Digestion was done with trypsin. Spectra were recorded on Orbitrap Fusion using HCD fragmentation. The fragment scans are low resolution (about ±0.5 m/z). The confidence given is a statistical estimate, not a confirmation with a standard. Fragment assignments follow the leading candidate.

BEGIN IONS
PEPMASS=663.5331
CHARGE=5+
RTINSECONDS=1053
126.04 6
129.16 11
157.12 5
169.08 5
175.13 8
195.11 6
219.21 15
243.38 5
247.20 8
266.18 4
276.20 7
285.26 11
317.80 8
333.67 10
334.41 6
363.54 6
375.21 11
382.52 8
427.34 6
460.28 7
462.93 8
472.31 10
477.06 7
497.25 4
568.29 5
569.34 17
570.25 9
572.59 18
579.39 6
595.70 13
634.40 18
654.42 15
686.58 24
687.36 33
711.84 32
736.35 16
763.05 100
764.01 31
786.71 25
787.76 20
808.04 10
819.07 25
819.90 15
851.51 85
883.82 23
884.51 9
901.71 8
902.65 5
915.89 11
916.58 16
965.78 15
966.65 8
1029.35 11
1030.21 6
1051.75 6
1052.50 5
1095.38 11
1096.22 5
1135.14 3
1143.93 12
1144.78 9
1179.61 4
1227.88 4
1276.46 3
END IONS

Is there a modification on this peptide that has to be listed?
No modification to report.

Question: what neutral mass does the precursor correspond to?
The neutral mass is 3312.629 Da, from (m/z − 1.00728) × 5.

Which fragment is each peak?
y1 175.13, y5 634.40, y5²⁺ 317.80, y16²⁺ 901.71, y18²⁺ 965.78, y20²⁺ 1051.75, y21²⁺ 1095.38, y22²⁺ 1143.93, y22³⁺ 763.05, y24²⁺ 1227.88, y24³⁺ 819.07, y26³⁺ 883.82, y27³⁺ 915.89, b2 247.20, b3 375.21, b4 472.31, b5 569.34, b5²⁺ 285.26, a2 219.21, y23³⁺ or y14²⁺ 786.71

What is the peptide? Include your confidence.
VFQPPPPPPAPSGDGATEKERGPGGQQPPQHR (secure, 99%)

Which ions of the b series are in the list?
b2, b3, b4 and b5.

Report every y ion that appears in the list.
y1, y5, y16, y18, y20, y21, y22, y24, y26 and y27.

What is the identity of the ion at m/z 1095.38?
The identity of the m/z 1095.38 peak is y21²⁺: the last 21 residues (SGDGATEKERGPGGQQPPQHR), charge 2+.

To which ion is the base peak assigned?
The identity of the m/z 763.05 peak is y22³⁺: the last 22 residues (PSGDGATEKERGPGGQQPPQHR), charge 3+.